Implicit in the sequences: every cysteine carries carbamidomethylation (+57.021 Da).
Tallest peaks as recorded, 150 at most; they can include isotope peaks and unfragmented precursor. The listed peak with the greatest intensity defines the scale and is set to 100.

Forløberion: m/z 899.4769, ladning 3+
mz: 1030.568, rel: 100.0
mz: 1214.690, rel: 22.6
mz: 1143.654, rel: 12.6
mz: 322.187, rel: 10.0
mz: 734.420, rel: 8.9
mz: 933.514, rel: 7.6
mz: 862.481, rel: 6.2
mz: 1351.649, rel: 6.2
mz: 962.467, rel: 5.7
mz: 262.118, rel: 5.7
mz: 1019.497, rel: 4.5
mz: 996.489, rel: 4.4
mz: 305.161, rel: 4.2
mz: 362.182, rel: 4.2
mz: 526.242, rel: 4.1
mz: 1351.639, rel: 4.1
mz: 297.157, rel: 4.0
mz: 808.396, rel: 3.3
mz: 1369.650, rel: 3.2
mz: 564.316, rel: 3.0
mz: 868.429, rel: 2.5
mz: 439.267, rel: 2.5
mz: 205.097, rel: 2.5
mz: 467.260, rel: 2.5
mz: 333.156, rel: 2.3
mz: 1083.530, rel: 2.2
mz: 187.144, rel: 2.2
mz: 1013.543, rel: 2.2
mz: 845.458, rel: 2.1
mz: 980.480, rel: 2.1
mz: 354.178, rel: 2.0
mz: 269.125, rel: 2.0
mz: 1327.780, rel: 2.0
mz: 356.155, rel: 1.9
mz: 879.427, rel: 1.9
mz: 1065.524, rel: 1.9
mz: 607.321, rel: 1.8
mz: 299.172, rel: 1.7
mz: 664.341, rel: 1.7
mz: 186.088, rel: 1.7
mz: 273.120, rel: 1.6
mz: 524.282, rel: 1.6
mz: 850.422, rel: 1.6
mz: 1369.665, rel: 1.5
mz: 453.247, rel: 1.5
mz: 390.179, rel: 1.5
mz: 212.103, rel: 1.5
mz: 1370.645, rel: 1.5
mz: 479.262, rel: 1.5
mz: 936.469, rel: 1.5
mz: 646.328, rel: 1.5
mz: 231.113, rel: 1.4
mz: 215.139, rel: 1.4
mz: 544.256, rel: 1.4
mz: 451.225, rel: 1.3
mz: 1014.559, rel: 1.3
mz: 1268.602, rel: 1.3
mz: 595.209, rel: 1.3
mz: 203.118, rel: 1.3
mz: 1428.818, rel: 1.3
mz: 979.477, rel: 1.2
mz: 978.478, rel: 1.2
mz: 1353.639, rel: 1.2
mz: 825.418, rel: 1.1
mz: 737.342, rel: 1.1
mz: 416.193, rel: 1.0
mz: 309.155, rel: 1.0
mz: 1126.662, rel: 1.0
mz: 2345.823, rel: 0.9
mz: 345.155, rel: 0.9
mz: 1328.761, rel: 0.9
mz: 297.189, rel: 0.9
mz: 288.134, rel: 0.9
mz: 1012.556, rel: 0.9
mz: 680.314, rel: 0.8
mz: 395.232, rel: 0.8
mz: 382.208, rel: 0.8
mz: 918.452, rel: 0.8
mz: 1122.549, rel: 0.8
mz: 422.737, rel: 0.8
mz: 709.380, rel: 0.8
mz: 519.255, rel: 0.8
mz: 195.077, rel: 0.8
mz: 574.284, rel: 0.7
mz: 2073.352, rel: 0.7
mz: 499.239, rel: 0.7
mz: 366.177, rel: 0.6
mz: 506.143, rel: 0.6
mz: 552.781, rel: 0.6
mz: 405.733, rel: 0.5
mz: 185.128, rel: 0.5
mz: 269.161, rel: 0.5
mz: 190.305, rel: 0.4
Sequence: GFGAGPGPGGLQSGQTIALPAQGLIEFR, high, 99%
Formula: C121H190N34O36 | Explained intensity: 81% | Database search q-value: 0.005 | Neutral mass: 2695.409 Da | Peptide ends: one end was not made by the enzyme | Order taken from the database: G1-F2, P6-G7, P8-L11, G14-Q15, G23-L24, F27-R28
Fragment ions: 322.187 (y2) | 451.225 (y3) | 564.316 (y4) | 734.420 (y6) | 862.481 (y7) | 933.514 (y8) | 467.260 (y8++) | 1030.568 (y9) | 1143.654 (y10) | 1214.690 (y11) | 1327.780 (y12) | 1428.818 (y13) | 205.097 (b2) | 262.118 (b3) | 333.156 (b4) | 390.179 (b5) | 544.256 (b7) | 868.429 (b11) | 996.489 (b12) | 1083.530 (b13) | 1268.602 (b15) | 1369.650 (b16) | 305.161 (y2-NH3) | 845.458 (y7-NH3) | 422.737 (y7-H2O++) | 1012.556 (y9-H2O) | 1013.543 (y9-NH3) | 526.242 (b7-H2O) | 680.314 (b9-H2O) | 737.342 (b10-H2O) | 850.422 (b11-H2O) | 978.478 (b12-H2O) | 1065.524 (b13-H2O) | 1351.639 (b16-H2O) | 362.182 (a5) | 185.128 (int. IA) | 186.088 (int. GQ) | 187.144 (int. TI-CO) | 212.103 (int. GPG) | 215.139 (int. TI) | 269.125 (int. GPGG) | 273.120 (int. QSG) | 297.157 (int. PAQ) | 299.172 (int. GLQ) | 309.155 (int. GPGP) | 354.178 (int. PAQG) | 366.177 (int. PGPGG) | 453.247 (int. PGGLQ) | 479.262 (int. PGPGGL) | 979.477 (b12-H2O 13C) | 1370.645 (b16 13C)

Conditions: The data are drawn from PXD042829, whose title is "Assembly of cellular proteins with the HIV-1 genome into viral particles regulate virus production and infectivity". Taxonomy: Homo sapiens. Sample conditions: strain: Jurkat Flp-In T-REx; material: GFP-trap immunoprecipitate from cell lysate. The peptides result from digestion with trypsin. Run on Q Exactive. The peak lists were processed by MaxQuant, which moves fragments of known charge to their 1+ m/z.